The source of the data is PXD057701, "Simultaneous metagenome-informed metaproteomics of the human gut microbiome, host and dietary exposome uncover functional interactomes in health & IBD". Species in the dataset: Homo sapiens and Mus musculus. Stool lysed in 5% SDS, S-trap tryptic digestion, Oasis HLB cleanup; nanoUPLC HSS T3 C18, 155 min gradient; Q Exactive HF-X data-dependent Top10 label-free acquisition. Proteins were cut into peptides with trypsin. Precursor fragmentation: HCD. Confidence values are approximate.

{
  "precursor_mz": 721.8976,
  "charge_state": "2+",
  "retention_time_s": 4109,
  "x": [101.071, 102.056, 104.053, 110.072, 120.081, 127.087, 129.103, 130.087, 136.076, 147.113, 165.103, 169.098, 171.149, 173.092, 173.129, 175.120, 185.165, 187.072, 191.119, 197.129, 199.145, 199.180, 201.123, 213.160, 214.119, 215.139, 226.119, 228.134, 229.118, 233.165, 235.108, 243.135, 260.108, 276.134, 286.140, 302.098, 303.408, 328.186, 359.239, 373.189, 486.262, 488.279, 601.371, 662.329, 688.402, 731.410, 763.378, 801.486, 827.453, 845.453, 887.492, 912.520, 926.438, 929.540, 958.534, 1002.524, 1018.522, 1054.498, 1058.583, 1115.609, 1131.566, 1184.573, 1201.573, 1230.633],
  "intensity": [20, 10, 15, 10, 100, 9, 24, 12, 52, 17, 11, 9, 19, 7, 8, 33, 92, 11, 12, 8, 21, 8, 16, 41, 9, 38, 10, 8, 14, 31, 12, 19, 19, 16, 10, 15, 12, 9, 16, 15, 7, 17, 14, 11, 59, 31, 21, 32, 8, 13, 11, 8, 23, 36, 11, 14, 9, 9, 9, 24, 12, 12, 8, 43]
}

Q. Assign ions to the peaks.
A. y_1 175.120 | y_3 359.239 | y_4 488.279 | y_5 601.371 | y_6 688.402 | y_7 801.486 | y_8 929.540 | y_9 1058.583 | y_10 1115.609 | y_11 1230.633 | b_2 213.160 | b_3 328.186 | y_8-NH3 912.520 | a_2 185.165 | int LDG 286.140 | int DGE 302.098 | Q immonium 101.071 | E immonium 102.056

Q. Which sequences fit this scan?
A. VLDGEQLSIEALR
Reliability: 0.99

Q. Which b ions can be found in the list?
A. b2 and b3.

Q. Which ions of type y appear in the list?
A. y1, y3, y4, y5, y6, y7, y8, y9, y10 and y11.

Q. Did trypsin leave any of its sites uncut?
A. No site was missed.